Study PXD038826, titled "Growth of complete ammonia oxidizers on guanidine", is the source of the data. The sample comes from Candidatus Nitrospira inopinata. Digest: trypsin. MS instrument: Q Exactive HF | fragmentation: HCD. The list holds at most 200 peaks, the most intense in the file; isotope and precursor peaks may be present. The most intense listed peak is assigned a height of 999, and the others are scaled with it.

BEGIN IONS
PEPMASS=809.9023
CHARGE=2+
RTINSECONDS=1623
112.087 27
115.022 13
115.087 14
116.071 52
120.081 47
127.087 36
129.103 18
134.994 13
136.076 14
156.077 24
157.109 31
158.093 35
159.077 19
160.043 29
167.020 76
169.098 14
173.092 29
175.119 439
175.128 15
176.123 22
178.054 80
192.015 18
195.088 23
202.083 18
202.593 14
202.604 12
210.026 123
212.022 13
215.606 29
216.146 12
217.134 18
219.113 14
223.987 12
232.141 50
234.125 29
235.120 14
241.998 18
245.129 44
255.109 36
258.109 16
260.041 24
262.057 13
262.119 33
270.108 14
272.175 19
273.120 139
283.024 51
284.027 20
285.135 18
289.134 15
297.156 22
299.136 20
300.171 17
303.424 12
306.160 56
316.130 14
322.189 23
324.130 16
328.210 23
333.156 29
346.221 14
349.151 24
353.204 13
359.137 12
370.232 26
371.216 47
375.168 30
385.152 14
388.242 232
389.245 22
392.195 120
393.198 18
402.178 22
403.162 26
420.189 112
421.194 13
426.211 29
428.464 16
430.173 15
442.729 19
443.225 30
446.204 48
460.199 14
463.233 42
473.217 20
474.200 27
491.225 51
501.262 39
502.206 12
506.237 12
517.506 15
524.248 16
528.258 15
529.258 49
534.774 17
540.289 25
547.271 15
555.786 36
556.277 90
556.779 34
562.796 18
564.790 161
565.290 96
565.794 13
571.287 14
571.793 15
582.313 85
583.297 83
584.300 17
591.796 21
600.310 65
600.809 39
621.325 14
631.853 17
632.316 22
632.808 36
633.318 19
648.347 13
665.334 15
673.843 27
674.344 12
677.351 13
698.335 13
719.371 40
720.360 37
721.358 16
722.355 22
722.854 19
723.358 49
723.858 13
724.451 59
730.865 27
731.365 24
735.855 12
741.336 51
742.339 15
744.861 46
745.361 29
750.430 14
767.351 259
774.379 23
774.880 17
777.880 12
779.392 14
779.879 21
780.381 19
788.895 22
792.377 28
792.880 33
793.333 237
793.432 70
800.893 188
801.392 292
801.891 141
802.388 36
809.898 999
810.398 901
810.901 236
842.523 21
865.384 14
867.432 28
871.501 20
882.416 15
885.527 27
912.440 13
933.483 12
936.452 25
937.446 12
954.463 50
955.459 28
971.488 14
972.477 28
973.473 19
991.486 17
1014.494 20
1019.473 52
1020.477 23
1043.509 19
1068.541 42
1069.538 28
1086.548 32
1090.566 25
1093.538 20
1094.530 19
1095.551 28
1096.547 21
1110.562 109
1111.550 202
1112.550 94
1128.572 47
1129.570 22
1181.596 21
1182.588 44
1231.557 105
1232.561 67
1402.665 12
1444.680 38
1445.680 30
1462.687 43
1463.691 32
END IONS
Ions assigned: y1 = 175.12 | y3 = 388.24 | y7++ = 442.73 | y9 = 1128.57 | y9++ = 564.79 | y10++ = 600.31 | y11++ = 673.84 | y12++ = 730.87 | y13++ = 774.38 | b2 = 159.08 | b3 = 273.12 | b4 = 420.19 | b5 = 491.23 | b8 = 882.42 | b9 = 1019.47 | b11 = 1231.56 | b13 = 1444.68 | y1-H2O = 157.11 | y1-NH3 = 158.09 | y3-H2O = 370.23 | y3-NH3 = 371.22 | y5-H2O = 582.31 | y5-NH3 = 583.30 | y6-H2O = 719.37 | y6-NH3 = 720.36 | y8-NH3 = 1014.49 | y9-H2O = 1110.56 | y9-NH3 = 1111.55 | y9-H2O++ = 555.79 | y9-NH3++ = 556.28 | y10-H2O = 1181.60 | y10-NH3 = 1182.59 | y10-NH3++ = 591.80 | y11-NH3++ = 665.33 | y12-NH3++ = 722.36 | b3-H2O = 255.11 | b4-H2O = 402.18 | b4-NH3 = 403.16 | b5-H2O = 473.22 | b5-NH3 = 474.20 | b8-NH3 = 865.38 | a4 = 392.20 | a5 = 463.23 | a9 = 991.49 | parent-H2O++ = 800.89 | parent-NH3++ = 801.39 | parent++ = 809.90 | internal AP = 169.10 | internal SN = 202.08 | internal PF-CO = 217.13 | internal FA = 219.11 | internal NF-CO = 234.13 | internal HP = 235.12 | internal PF = 245.13 | internal NF = 262.12 | internal PDG = 270.11 | internal FH = 285.14 | internal NFA = 333.16 | internal SNF = 349.15 | internal PDGR = 426.21 | internal PFFH = 529.26 | internal PFFHPD = 741.34 | immonium R-NH3 = 112.09 | immonium F = 120.08 | y1 isotope = 176.12 | y3 isotope = 389.25 | a4 isotope = 393.20 | b4 isotope = 421.19 | y9-NH3++ isotope = 556.78 | y9++ isotope = 565.29 | y9++ 2nd isotope = 565.79 | y5-NH3 isotope = 584.30 | y10++ isotope = 600.81 | y11++ isotope = 674.34 | y6-NH3 isotope = 721.36 | y12-NH3++ isotope = 722.85 | y12++ isotope = 731.37 | internal PFFHPD isotope = 742.34 | y13++ isotope = 774.88 | parent-NH3++ isotope = 801.89 | parent-NH3++ 2nd isotope = 802.39 | parent++ isotope = 810.40 | parent++ 2nd isotope = 810.90 | b9 isotope = 1020.48 | y9-NH3 isotope = 1112.55 | y9 isotope = 1129.57 | b11 isotope = 1232.56 | b13 isotope = 1445.68
Shortlist: {"ASNFAPFFHPDGRR": "confident"}
Modified residues: none | Precursor mass error: +6.2 ppm | Share of listed intensity explained: 68% | Protein match: TolB protein (NITINOP_1163, A0A0S4KSI6) | Residues: 291-304 | Precursor neutral mass: 1617.790 Da | Residues whose order the peaks leave open: P6-F7, P10-D11, G12-R13